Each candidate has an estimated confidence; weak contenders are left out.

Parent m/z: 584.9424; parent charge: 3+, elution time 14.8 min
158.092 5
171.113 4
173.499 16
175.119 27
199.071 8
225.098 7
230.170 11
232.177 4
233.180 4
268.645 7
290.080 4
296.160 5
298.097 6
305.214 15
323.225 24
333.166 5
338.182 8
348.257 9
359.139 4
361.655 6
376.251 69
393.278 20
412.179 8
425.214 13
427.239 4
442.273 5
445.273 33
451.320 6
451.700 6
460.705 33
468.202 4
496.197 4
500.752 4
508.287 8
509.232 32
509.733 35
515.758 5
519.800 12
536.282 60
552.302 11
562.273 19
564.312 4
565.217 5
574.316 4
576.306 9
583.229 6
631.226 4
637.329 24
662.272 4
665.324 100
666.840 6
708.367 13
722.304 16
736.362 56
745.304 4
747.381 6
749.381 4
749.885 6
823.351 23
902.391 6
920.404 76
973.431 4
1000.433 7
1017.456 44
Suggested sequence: (+304.21)-AC(+57.02)EAPPTC(+57.02)HSYR
ID confidence: very high, 99%
Precursor mass error: +0.5 ppm
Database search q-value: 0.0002
Protein's organism: Rattus norvegicus
Residues whose order the peaks leave open: none
Marked peaks: 158.092 y1-NH3 | 175.119 y1 | 225.098 internal HS | 290.080 internal C(+57.02)E | 296.160 internal PPT | 298.097 internal C(+57.02)H | 305.214 tag ion | 338.182 y2 | 348.257 a1 | 359.139 internal PTC(+57.02) | 361.655 y5^2+ | 376.251 b1 | 412.179 y6^2+ | 425.214 y3 | 451.700 y7-H2O^2+ | 460.705 y7^2+ | 496.197 internal PTC(+57.02)H | 508.287 a2 | 509.232 y8^2+ | 509.733 y8^2+ M+1 | 536.282 b2 | 562.273 y4 | 583.229 internal PTC(+57.02)HS | 637.329 a3 | 665.324 b3 | 708.367 a4 | 722.304 y5 | 736.362 b4 | 823.351 y6 | 902.391 y7-H2O | 920.404 y7 | 1000.433 y8-NH3 | 1017.456 y8

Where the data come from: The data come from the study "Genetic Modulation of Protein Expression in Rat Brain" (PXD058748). The sample derives from Rattus norvegicus. Sample details: material: whole brain. The protease here was trypsin. MS instrument: Orbitrap Fusion | fragmentation: HCD.